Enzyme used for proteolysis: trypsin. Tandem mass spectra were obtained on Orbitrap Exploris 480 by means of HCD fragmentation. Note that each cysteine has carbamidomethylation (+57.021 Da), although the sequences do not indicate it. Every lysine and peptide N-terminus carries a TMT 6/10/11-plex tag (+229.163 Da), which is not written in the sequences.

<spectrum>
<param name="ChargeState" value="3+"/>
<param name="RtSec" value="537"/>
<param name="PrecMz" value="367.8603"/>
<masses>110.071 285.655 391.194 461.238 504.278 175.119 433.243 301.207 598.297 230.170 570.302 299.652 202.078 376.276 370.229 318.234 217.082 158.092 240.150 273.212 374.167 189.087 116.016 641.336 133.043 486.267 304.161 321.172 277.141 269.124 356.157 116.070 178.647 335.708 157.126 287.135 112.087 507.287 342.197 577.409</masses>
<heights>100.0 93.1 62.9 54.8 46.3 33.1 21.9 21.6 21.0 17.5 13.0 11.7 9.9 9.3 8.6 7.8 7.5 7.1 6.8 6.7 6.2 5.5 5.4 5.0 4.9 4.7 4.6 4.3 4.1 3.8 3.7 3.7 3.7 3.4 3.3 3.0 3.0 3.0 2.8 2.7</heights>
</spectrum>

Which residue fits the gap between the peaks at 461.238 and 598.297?
The gap is 137.059, which matches histidine (H), residue mass 137.059.

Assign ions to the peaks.
175.119 y1 +R, 304.161 y2 +E, 391.194 y3 +S, 504.278 y4 +L, 641.336 y5 +H, 321.172 y5²⁺, 301.207 b1 +A, 461.238 b2 +C, 598.297 b3 +H, 299.652 b3²⁺, 158.092 y1-NH3, 287.135 y2-NH3, 374.167 y3-NH3, 486.267 y4-H2O, 273.212 a1, 433.243 a2, 570.302 a3, 189.087 internal SE-CO, 217.082 internal SE, 110.071 imm. H, 112.087 imm. R-NH3, 133.043 imm. C(cam), 230.170 cleaved tag

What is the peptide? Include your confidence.
ACHLSER (confidence 99%)

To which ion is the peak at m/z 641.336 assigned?
m/z 641.336, ion y5, the last 5 residues (HLSER), charge 1+.

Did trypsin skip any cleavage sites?
Missed cleavages: none.

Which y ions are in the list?
y1, y2, y3, y4 and y5.

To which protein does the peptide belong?
Biotin carboxylase (accC, A0A1Z3W569, Chryseobacterium indologenes), residues 221 to 227; number of other genes with the same peptide: 2.